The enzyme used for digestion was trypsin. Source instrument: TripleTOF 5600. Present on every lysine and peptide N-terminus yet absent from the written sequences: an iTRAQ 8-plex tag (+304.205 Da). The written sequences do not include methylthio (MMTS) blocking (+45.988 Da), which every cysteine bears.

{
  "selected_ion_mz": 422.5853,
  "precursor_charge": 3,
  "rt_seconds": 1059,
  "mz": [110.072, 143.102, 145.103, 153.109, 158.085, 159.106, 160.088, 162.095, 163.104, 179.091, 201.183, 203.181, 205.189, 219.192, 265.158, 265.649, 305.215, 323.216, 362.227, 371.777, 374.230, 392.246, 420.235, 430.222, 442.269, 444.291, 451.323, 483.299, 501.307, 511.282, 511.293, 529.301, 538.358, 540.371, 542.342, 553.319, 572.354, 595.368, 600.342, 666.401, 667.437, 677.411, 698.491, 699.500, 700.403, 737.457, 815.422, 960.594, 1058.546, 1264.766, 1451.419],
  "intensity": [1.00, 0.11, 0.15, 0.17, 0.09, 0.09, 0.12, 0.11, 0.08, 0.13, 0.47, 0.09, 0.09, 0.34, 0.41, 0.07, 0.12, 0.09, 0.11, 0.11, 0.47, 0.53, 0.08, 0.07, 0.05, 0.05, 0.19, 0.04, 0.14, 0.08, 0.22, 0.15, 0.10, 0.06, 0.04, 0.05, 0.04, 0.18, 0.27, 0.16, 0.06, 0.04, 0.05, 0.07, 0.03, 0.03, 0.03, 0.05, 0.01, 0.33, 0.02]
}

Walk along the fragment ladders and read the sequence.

The precursor sits at m/z 422.5853 with charge 3+, so the neutral mass is 1264.734 Da.

Starting from water plus a proton (19.018), the y series reads from the C-terminus:
y1 451.323: +432.305 = K(+304.21)
y2 538.358: +87.035 = S
y3 595.368: +57.010 = G
y4 666.401: +71.033 = A
y5 737.457: +71.056 = A
From the final y ion to the full peptide (MH+): 528.28 = a mass that would fit H + S, after taking off the terminal +304.21

b ladder, starting at 1.007 for a proton, read from the N-terminus:
b1 392.246: +391.239 = S with the terminal +304.21
b2 529.301: +137.055 = H
b3 600.342: +71.041 = A
b? 815.422: +215.080 = a mass that would fit N + T, or Q + S
From the end of the b ladder to the whole peptide (MH+, less water): 432.31 = K(+304.21)

The sequence assigned to this spectrum is SHAAGSK, and its computed mass is 1264.735 Da.

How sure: 99%
Ions assigned: 451.323: y1, 538.358: y2, 595.368: y3, 666.401: y4, 737.457: y5, 392.246: b1, 529.301: b2, 265.158: b2++, 600.342: b3, 815.422: b6, 511.293: b2-H2O, 501.307: a2, 572.354: a3, 110.072: Imm-H, 305.215: intact tag